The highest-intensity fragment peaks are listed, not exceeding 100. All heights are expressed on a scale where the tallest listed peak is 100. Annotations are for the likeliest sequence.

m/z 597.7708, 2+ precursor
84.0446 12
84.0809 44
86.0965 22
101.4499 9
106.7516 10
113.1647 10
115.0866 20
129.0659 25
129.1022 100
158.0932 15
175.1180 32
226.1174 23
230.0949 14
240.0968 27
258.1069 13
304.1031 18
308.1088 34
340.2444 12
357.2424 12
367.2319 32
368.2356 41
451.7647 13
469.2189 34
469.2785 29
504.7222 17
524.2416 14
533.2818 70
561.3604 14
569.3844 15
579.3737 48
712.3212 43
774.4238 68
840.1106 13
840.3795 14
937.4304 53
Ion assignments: y1 (175.1180) | y4 (524.2416) | y6 (712.3212) | y7 (840.3795) | y8 (937.4304) | y8++ (469.2189) | b2 (258.1069) | y1-NH3 (158.0932) | b2-H2O (240.0968) | immonium E-H2O (84.0446)
Best hit: EQPQSTYADR (confidence 0.99)
Modified residues: none; Share of listed intensity explained: 26%; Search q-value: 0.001; Neutral mass: 1193.527 Da

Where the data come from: Organism: Maribacter sp. MAR_2009_72. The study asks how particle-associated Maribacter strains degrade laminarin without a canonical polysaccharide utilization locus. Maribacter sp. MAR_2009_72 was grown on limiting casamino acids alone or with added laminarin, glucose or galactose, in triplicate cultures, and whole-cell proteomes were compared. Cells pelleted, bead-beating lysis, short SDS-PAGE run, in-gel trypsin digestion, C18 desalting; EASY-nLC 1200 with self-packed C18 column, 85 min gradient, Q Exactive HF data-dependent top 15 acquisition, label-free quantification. Sample details: strain: MAR_2009_72 (DSM 29384); material: cells; medium: HaHa_100V with 0.3 g/L casamino acids; treatment: galactose; dose: 2 g/L; time: harvest at OD600 0.25. For digestion, trypsin was used. Recorded with HCD fragmentation (instrument: Q Exactive HF).